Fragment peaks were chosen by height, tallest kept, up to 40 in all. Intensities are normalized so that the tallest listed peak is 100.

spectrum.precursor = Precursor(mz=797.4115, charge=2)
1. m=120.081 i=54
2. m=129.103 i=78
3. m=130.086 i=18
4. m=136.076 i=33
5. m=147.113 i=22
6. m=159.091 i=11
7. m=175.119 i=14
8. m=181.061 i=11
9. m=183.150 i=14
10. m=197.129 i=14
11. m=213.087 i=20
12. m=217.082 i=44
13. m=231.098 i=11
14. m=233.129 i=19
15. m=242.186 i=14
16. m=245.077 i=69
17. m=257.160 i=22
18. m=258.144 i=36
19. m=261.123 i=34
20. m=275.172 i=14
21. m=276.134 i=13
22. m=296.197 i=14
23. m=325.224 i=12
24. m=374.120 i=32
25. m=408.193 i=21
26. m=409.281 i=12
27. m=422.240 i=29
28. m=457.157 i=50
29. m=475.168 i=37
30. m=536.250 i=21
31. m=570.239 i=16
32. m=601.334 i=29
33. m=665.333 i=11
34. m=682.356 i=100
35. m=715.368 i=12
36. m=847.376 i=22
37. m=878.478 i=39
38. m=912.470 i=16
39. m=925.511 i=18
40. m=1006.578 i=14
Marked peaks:
- 147.113: y1
- 275.172: y2
- 422.240: y3
- 682.356: y5
- 878.478: y7
- 1006.578: y8
- 245.077: b2
- 374.120: b3
- 475.168: b4
- 912.470: b8
- 129.103: y1-H2O
- 130.086: y1-NH3
- 257.160: y2-H2O
- 258.144: y2-NH3
- 665.333: y5-NH3
- 457.157: b4-H2O
- 570.239: b5-H2O
- 217.082: a2
- 197.129: internal-PV
- 213.087: internal-ET-H2O
- 231.098: internal-ET
- 233.129: internal-PY-CO
- 242.186: internal-LK
- 261.123: internal-PY
- 276.134: internal-FQ
- 325.224: internal-KPV
- 408.193: internal-PYF
- 536.250: internal-PYFQ
- 120.081: F immonium
- 136.076: Y immonium
Suggested sequence: DEETLKPVPYFQK (confidence 99%)
Share of listed intensity explained: 85%
Protein match: Uracil phosphoribosyltransferase (upp, B4EY88)
Protein positions: 104-116
Organism: Proteus mirabilis

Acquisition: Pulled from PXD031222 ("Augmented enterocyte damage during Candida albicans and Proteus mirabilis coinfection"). Species listed for the study: Candida albicans and Proteus mirabilis HI4320. Experimental condition: strain: HI4320; medium: KBM cell culture medium; treatment: none (unconditioned medium); time: 5 h. Proteins were digested with trypsin. For these measurements the instrument was Q Exactive HF.